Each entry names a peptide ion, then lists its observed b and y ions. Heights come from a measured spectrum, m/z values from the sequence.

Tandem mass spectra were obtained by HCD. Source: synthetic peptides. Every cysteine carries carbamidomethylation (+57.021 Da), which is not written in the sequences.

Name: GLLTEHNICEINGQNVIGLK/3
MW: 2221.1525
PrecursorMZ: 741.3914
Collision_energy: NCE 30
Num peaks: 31
147.113 257 y1
171.113 254 b2
260.197 67 y2
284.197 105 b3
317.218 570 y3
385.245 37 b4
386.240 25 y7²⁺
430.302 355 y4
439.740 56 b8²⁺
471.772 48 y9²⁺
519.755 57 b9²⁺
529.371 104 y5
584.277 177 b10²⁺
640.819 27 b11²⁺
643.414 263 y6
651.346 71 b6
726.351 57 b13²⁺
765.389 201 b7
771.472 119 y7
828.494 647 y8
878.473 379 b8
896.936 66 b16²⁺
942.537 999 y9
969.989 70 y17²⁺
1026.531 143 y18²⁺
1038.504 156 b9
1055.621 179 y10
1167.546 516 b10
1184.663 101 y11
1280.630 115 b11
1344.694 53 y12

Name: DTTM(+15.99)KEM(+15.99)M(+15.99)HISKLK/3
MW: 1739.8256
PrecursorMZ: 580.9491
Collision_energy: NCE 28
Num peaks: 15
147.113 947 y1
217.082 417 b2
260.197 233 y2
318.130 75 b3
436.755 84 y7²⁺
475.324 386 y4
510.272 186 y8²⁺
574.794 212 y9²⁺
577.220 360 b9²⁺
588.408 327 y5
633.762 200 b10²⁺
638.841 376 y10²⁺
712.359 477 y11²⁺
741.325 304 b12²⁺
762.883 999 y12²⁺

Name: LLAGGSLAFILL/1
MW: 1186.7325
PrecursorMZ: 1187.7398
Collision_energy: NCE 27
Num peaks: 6
499.287 262 b6
612.372 246 b7
683.409 406 b8
830.477 999 b9
943.561 758 b10
1056.645 284 b11

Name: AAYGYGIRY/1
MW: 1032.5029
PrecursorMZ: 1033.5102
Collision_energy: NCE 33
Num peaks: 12
306.145 138 b3
338.182 334 y2
363.166 949 b4
451.266 105 y3
508.288 291 y4
583.251 792 b6
671.351 179 y5
696.335 317 b7
728.373 331 y6
852.436 999 b8
891.436 203 y7
962.473 115 y8

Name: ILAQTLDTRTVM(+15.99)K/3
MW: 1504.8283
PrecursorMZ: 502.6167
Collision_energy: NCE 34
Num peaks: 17
147.113 280 y1
227.175 611 b2
294.148 197 y2
298.213 65 b3
376.210 311 y6²⁺
433.724 45 y7²⁺
490.266 112 y8²⁺
494.264 75 y4
540.790 420 y9²⁺
604.819 527 y10²⁺
640.337 999 y11²⁺
650.365 67 y5
696.879 399 y12²⁺
751.413 258 y6
866.440 297 y7
979.524 202 y8
1080.572 393 y9

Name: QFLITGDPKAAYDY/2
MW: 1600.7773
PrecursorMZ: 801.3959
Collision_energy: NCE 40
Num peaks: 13
182.081 232 y1
276.134 949 b2
297.108 217 y2
389.218 999 b3
414.200 10 y7²⁺
460.171 43 y3
502.302 11 b4
602.246 17 y5
730.341 57 y6
775.398 7 b7
827.393 342 y7
999.442 12 y9
1100.490 18 y10

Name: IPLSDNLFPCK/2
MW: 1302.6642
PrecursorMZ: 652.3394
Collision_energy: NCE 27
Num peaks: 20
147.113 24 y1
211.144 146 b2
307.143 35 y2
324.228 22 b3
404.196 376 y3
411.260 8 b4
526.287 12 b5
547.271 13 y9²⁺
551.265 71 y4
595.797 999 y10²⁺
640.330 42 b6
664.349 12 y5
753.414 29 b7
778.392 35 y6
893.419 42 y7
900.483 58 b8
980.451 235 y8
1093.535 195 y9
1157.566 9 b10
1190.587 109 y10

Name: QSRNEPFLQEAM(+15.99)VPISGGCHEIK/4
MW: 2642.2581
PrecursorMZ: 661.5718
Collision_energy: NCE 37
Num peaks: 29
147.113 148 y1
216.098 67 b2
260.197 79 y2
308.146 43 b5²⁺
356.672 190 b6²⁺
400.690 31 y7²⁺
430.206 125 b7²⁺
444.206 55 y8²⁺
486.749 92 b8²⁺
526.298 82 y4
549.274 327 y10²⁺
550.778 57 b9²⁺
598.808 45 y11²⁺
615.284 540 b5
615.299 540 b10²⁺
650.818 59 b11²⁺
686.329 42 y5
712.337 103 b6
724.335 28 b12²⁺
743.350 106 y6
800.372 183 y7
859.406 514 b7
887.404 611 y8
972.490 278 b8
1000.488 165 y9
1079.519 74 y19²⁺
1097.541 999 y10
1100.548 75 b9
1196.609 109 y11

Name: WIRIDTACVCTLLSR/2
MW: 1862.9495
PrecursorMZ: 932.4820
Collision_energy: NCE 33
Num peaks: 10
175.119 555 y1
456.272 224 b3
684.383 953 b5
856.468 103 b7
1008.497 200 y8
1079.534 225 y9
1115.567 124 b9
1180.581 999 y10
1295.608 321 y11
1408.692 345 y12

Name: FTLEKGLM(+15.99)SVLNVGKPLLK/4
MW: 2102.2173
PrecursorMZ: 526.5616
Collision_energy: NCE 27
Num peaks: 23
147.113 65 y1
187.144 32 y3²⁺
249.123 244 b2
328.229 18 y6²⁺
434.784 44 y8²⁺
470.334 64 y4
491.326 68 y9²⁺
512.263 24 b9²⁺
538.332 68 y15³⁺
540.861 18 y10²⁺
581.346 125 y16³⁺
584.377 65 y11²⁺
619.041 999 y17³⁺
652.724 502 y18³⁺
653.045 595 b18³⁺
655.450 178 y6
657.894 35 y12²⁺
742.947 75 y14²⁺
754.519 44 y7
806.995 50 y15²⁺
868.561 76 y8
871.516 22 y16²⁺
981.646 57 y9